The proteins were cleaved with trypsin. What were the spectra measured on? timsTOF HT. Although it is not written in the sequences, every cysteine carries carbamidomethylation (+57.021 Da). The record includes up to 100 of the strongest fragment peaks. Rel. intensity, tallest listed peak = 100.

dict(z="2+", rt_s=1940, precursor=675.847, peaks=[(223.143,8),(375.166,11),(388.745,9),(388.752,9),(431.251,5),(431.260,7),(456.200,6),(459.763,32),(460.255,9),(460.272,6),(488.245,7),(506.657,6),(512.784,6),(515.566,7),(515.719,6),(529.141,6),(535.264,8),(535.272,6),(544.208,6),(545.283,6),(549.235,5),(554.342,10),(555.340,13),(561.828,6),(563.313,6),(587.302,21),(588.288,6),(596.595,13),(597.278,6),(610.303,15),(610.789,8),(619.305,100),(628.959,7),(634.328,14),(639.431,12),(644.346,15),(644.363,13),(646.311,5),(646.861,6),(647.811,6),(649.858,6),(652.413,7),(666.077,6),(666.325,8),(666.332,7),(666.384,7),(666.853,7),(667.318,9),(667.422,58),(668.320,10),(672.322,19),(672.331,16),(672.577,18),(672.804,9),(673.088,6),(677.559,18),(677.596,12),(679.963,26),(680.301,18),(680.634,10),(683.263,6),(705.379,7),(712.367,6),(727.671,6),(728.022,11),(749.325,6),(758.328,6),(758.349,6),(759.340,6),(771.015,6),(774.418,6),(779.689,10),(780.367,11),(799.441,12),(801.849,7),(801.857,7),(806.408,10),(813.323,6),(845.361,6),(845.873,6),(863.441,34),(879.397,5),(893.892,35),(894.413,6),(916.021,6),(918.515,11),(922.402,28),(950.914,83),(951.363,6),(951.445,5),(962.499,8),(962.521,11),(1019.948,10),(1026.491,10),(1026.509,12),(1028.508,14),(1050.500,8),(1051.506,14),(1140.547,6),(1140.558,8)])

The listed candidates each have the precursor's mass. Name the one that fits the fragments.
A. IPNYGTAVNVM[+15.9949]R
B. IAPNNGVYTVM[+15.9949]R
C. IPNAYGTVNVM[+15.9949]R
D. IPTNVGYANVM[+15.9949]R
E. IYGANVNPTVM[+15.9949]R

Best fit: A

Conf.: confident
Ions assigned:
460.255 → a4
488.245 → b4
535.264 → y4
587.302 → y11-64(2+)
610.303 → y11-18(2+)
610.789 → y11-17(2+)
619.305 → y11(2+)
634.328 → y5
646.311 → b6
705.379 → y6
799.441 → y8-64
806.408 → y7
863.441 → y8
962.499 → y9-64
1026.509 → y9
1140.547 → y10